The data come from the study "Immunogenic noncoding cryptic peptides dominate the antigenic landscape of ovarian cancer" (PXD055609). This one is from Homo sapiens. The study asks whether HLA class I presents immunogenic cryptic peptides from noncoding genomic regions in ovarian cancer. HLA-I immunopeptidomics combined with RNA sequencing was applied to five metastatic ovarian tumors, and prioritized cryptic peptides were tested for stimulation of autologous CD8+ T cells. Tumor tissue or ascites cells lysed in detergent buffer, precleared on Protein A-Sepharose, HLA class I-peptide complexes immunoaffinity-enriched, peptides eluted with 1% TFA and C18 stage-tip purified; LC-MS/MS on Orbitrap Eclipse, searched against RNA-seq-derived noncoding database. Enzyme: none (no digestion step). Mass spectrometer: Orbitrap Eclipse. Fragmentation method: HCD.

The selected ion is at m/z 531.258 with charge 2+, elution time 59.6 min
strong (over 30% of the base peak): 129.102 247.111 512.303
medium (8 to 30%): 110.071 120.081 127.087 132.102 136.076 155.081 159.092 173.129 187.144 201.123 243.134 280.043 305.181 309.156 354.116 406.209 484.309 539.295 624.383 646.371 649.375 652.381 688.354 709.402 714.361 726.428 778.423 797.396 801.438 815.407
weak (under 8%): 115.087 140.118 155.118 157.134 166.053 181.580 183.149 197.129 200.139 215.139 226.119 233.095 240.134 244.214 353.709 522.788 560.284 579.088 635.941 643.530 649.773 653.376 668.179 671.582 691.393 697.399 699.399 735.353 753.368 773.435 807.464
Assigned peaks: 247.111 y(2) +PM, 753.368 y(8), 155.081 b(2) +GP, 309.156 b(4) +PG, 406.209 b(5) +P, 560.284 b(7) +PG, 714.361 b(9) +PG, 815.407 b(10) +T, 735.353 y(8)-H2O, 797.396 b(10)-H2O, 127.087 a(2)
Peptide call: GPPGPPGPGTPM, 99%
PTMs: none | Calculated mass: 1060.5012 Da | Share of listed intensity explained: 25% | Backbone bonds with an ion: 6 of 11 | Protein: Far upstream element-binding protein 1 (FUBP1, Q96AE4) | Location: 470-481 | Protein's organism: Homo sapiens | Neutral mass: 1060.501 Da | Residues whose order the peaks leave open: G1-P2, P3-G4, P6-G7, P8-G9, P11-M12